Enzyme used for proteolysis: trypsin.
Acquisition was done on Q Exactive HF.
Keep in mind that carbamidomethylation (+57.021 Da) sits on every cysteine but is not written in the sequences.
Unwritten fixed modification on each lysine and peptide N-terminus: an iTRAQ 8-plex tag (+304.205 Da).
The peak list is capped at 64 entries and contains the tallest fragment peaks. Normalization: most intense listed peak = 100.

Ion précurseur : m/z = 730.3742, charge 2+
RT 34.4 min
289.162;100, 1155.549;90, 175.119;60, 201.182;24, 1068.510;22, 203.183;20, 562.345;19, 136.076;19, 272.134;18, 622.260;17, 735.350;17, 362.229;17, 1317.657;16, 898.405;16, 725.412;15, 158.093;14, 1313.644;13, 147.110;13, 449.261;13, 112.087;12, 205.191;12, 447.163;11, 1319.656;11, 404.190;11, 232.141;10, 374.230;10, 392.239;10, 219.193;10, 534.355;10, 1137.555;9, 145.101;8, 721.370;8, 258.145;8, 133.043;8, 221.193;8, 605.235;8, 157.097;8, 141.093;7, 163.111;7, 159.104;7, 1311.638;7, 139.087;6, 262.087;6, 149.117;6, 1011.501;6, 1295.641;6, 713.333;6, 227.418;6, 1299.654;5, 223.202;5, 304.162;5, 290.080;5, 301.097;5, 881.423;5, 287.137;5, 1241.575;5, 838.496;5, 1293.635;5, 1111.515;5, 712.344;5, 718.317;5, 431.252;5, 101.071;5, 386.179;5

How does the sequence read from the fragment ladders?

The precursor, m/z 730.3742 with charge state 2+, has neutral mass 1458.734 Da.

The y-ion series, read from the C-terminus, with a start of 19.018 (water plus a proton):
y1 175.119: +156.101 = R
y2 304.162: +129.043 = E
y? 622.260: +318.098 = an unresolved gap
y? 735.350: +113.090 = L/I
y? 898.405: +163.055 = Y
y? 1011.501: +113.096 = L/I
y? 1068.510: +57.009 = G
Delta (MH+ - last y): 391.23 = S with the terminal +304.21

We read the b series from the N-terminus, starting from a proton (1.007):
b1 392.239: +391.232 = S with the terminal +304.21
b2 449.261: +57.022 = G
b3 562.345: +113.084 = L/I
b4 725.412: +163.067 = Y
b5 838.496: +113.084 = L/I

Partial sequence: SGLYL(318.098 Da)ER. I and L are not distinguished.

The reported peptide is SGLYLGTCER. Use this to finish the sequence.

GTC(cam) weighs 318.100, for the gap of 318.098.
Whole peptide: calculated 1458.744 Da, measured 1458.734.

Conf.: 99%
Peak assignments: y1 175.12, y9 1068.51, b3 562.35, Imm-Y 136.08, y5 622.26, y6 735.35, y7 898.41, b4 725.41, y1-NH3 158.09, b2 449.26, Imm-R-NH3 112.09, y3-NH3 447.16, b1 392.24, a3 534.36, p-H2O^2 721.37, Imm-C(cam) 133.04, y5-NH3 605.24, y8 1011.50, y2 304.16, y2-NH3 287.14, b5 838.50, y6-NH3 718.32, b2-H2O 431.25